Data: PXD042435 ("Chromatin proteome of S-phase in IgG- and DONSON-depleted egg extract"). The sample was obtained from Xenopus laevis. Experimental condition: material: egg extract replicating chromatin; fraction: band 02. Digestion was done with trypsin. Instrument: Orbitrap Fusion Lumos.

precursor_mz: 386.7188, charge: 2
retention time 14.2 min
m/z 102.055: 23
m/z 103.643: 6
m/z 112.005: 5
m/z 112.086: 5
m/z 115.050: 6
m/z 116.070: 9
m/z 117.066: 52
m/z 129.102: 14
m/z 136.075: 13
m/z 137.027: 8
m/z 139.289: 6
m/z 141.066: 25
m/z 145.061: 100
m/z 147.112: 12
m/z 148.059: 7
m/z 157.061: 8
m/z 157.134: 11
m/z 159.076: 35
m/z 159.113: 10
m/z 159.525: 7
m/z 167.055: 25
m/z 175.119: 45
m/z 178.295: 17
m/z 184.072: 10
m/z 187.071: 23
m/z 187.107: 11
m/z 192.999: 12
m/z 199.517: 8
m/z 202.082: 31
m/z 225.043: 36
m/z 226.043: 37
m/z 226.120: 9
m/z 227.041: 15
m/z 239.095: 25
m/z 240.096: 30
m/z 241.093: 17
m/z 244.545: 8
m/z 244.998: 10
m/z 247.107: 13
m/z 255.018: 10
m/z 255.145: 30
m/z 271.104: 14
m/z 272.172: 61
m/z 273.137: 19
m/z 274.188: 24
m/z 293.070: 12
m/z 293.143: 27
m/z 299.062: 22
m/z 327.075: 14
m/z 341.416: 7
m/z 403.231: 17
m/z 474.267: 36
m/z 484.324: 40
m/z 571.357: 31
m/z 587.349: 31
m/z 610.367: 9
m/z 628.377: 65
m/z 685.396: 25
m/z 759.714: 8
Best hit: SGGSVIPR (0.99)
Mods: none
Theoretical neutral mass: 771.4239 Da
Intensity explained: 44%
Bonds covered: 6 of 7
Stretches of unproven order: V5-I6
Peak labels:
175.119 y(1)+ +R
272.172 y(2)+ +P
484.324 y(4)+ +VI
571.357 y(5)+ +S
628.377 y(6)+ +G
685.396 y(7)+ +G
145.061 b(2)+ +SG
202.082 b(3)+ +G
255.145 y(2)-NH3+
610.367 y(6)-H2O+
184.072 b(3)-H2O+
271.104 b(4)-H2O+
117.066 a(2)+
115.050 internal GG
159.113 internal SV-CO
187.107 internal SV
112.086 imm R-NH3